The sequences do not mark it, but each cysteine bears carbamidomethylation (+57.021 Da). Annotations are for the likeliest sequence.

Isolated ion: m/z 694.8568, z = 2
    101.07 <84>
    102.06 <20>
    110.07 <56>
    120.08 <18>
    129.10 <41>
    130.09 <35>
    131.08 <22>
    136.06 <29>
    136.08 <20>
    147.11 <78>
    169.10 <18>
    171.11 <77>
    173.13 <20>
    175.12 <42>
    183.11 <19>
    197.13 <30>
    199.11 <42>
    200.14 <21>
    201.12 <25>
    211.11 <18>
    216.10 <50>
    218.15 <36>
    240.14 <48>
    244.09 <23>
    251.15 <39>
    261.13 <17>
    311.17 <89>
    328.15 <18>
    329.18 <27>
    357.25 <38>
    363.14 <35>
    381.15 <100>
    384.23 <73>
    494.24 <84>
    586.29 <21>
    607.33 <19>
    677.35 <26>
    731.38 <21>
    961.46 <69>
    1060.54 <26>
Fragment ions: 147.11 [y1], 218.15 [y2], 731.38 [y6], 961.46 [y8], 1060.54 [y9], 201.12 [b2], 329.18 [b3], 129.10 [y1-H2O], 130.09 [y1-NH3], 200.14 [y2-H2O], 586.29 [y5-NH3], 183.11 [b2-H2O], 311.17 [b3-H2O], 173.13 [a2], 101.07 [Q immonium], 102.06 [E immonium]
Peptide matches:
1. ISQVTEQQQEAK 99%
Modified residues: none; Elemental formula: C57H97N17O23; Calculated monoisotopic mass: 1387.6943 Da; Precursor error: +3.4 ppm; Intensity explained: 40%; Cleavages seen: 6 of 11; Species: Caenorhabditis elegans; Neutral mass: 1387.699 Da

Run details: The study covers Caenorhabditis elegans and Homo sapiens. The enzyme used for digestion was trypsin. Instrument = Q Exactive HF; fragmentation = HCD.